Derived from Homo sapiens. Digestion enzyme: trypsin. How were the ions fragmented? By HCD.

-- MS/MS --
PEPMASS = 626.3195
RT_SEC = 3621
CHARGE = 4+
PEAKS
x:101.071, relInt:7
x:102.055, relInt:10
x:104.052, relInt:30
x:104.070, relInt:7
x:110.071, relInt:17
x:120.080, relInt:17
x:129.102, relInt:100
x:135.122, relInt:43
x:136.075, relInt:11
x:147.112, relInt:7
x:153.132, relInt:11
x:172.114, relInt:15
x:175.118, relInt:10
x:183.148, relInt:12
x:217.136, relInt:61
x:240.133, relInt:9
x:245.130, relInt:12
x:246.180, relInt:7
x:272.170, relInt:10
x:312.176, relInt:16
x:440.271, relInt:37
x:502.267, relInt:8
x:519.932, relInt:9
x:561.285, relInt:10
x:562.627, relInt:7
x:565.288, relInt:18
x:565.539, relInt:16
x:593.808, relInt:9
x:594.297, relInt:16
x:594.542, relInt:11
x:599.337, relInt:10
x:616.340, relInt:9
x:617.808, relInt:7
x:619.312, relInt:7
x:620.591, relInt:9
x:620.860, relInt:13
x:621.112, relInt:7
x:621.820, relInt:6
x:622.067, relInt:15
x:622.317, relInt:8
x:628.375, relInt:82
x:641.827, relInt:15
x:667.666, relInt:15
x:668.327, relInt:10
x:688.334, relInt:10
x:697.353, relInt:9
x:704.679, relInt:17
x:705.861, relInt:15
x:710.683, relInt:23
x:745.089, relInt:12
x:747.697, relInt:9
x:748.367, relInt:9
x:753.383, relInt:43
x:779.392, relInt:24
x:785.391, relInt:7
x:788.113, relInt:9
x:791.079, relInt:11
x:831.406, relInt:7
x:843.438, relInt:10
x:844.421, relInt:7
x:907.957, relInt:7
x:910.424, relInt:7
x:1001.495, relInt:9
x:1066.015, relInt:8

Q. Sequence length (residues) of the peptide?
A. A total of 19 residues.

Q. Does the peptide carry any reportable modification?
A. No, there is none to report.

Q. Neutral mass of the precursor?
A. Neutral mass = 4 × (m/z − 1.00728) = 2501.249 Da.

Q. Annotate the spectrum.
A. 147.112 -> y1 +K; 440.271 -> y3 +HR; 641.827 -> y10++; 705.861 -> y11++ +Q; 779.392 -> y12++ +F; 519.932 -> y12+++; 843.438 -> y13++ +K; 562.627 -> y13+++; 907.957 -> y14++ +E; 667.666 -> y15+++ +W; 710.683 -> y16+++ +E; 753.383 -> y17+++ +K; 565.288 -> y17++++; 791.079 -> y18+++ +L; 245.130 -> b2 +ML; 502.267 -> b4 +KE; 688.334 -> b16+++; 129.102 -> y1-H2O; 697.353 -> y11-NH3++; 217.136 -> a2; 621.820 -> precursor-H2O++++; 622.067 -> precursor-NH3++++; 101.071 -> imm Q; 102.055 -> imm E; 104.052 -> imm M; 110.071 -> imm H; 120.080 -> imm F; 565.539 -> y17++++ M+1; 622.317 -> precursor-NH3++++ M+1

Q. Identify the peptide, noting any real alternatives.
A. MLKEWEKFQEEAKNRDHRK - 99%